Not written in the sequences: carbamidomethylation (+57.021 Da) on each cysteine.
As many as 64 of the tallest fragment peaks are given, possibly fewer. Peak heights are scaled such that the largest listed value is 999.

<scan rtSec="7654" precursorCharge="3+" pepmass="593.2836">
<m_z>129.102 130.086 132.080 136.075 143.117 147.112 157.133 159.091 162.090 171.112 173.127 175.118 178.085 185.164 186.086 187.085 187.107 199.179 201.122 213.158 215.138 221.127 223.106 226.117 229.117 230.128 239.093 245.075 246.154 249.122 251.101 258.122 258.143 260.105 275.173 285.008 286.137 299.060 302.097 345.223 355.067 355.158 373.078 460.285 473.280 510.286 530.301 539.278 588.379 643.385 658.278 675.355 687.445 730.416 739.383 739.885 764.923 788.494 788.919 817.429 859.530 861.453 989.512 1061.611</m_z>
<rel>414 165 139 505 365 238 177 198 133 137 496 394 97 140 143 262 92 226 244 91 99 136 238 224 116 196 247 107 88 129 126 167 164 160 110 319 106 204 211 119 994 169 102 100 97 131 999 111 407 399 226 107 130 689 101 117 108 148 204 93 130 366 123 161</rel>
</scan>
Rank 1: AWDEGVMQMSLGQVAR
Confidence: 99%
Mods: none; Formula: C75H120N22O24S2; Bond coverage: 11 of 15; Precursor neutral mass: 1776.829 Da; Residues whose order the peaks leave open: A1-W2, D3-V6
Fragment assignments: 175.12 = y1+ +R, 246.15 = y2+ +A, 345.22 = y3+ +V, 473.28 = y4+ +Q, 530.30 = y5+ +G, 643.39 = y6+ +L, 730.42 = y7+ +S, 861.45 = y8+ +M, 989.51 = y9+ +Q, 258.12 = b2+ +AW, 658.28 = b6+, 230.13 = a2+, 258.14 = internal-SLG, 286.14 = internal-EGV, 302.10 = internal-DEG, 159.09 = W immonium

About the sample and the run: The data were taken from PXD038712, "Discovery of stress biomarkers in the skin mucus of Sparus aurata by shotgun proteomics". The sample was taken from Sparus aurata. Recorded for this sample: material: skin mucus; treatment: hypoxia. Protease used: trypsin. What were the spectra measured on? Q Exactive.